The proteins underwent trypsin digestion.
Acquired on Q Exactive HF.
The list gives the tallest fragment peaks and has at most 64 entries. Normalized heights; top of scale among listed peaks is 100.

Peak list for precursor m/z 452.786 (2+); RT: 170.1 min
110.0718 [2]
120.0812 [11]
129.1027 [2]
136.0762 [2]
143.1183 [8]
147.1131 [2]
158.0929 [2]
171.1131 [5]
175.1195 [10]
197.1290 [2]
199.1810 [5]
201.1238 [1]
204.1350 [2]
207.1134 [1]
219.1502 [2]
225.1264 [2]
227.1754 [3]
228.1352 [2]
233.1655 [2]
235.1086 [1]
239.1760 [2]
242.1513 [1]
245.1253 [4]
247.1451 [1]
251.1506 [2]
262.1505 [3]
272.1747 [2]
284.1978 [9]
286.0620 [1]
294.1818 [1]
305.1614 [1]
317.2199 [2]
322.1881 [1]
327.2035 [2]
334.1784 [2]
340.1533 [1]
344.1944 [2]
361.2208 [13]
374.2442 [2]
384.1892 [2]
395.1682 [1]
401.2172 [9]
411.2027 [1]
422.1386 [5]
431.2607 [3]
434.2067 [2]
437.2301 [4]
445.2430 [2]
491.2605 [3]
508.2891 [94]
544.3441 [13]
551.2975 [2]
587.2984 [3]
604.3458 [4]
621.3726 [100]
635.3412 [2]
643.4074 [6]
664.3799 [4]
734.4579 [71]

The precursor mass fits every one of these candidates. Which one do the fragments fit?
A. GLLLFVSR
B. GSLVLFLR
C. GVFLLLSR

Option A, GLLLFVSR. Ion types: b and y; matched: 8 for A, 1 for B and 3 for C.

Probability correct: 0.99
Assignments: 175.1195 [y1], 262.1505 [y2], 361.2208 [y3], 508.2891 [y4], 621.3726 [y5], 734.4579 [y6], 171.1131 [b2], 284.1978 [b3], 158.0929 [y1-NH3], 245.1253 [y2-NH3], 344.1944 [y3-NH3], 491.2605 [y4-NH3], 604.3458 [y5-NH3], 143.1183 [a2], 199.1810 [int. LL-CO], 219.1502 [int. FV-CO], 227.1754 [int. LL], 247.1451 [int. FV], 334.1784 [int. FVS], 374.2442 [int. LLF], 120.0812 [F immonium]